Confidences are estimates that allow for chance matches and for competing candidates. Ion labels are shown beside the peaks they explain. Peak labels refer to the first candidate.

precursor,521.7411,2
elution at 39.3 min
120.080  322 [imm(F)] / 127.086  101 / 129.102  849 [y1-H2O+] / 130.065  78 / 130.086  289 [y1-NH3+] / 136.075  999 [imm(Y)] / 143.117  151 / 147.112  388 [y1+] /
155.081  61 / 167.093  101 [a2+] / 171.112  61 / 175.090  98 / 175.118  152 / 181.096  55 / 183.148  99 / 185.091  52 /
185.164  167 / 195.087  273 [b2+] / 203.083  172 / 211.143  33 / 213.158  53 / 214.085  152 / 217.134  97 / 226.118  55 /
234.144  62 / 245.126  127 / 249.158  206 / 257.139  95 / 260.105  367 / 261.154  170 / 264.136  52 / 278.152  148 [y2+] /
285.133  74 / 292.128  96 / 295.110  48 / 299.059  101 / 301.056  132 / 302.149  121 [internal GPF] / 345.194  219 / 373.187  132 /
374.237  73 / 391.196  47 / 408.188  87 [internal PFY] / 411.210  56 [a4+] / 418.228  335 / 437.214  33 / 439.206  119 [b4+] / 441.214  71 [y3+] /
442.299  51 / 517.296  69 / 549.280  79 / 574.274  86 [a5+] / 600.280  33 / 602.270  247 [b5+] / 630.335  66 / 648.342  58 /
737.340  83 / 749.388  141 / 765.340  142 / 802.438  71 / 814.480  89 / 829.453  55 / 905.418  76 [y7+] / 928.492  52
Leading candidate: HGPFYYMK (99%)
Calculated monoisotopic mass: 1041.4742 Da
Matched intensity: 46%
Bonds covered: 6 of 7
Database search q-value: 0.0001
Observed mass: 1041.468 Da
Residues the ladder does not order: P3-F4

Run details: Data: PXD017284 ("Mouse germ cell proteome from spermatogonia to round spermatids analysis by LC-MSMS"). The sample is from Mus musculus. The sample: material: male germ cells; fraction: fraction 5. Protease: trypsin. For these measurements the instrument was Q Exactive HF and fragmentation was done by HCD.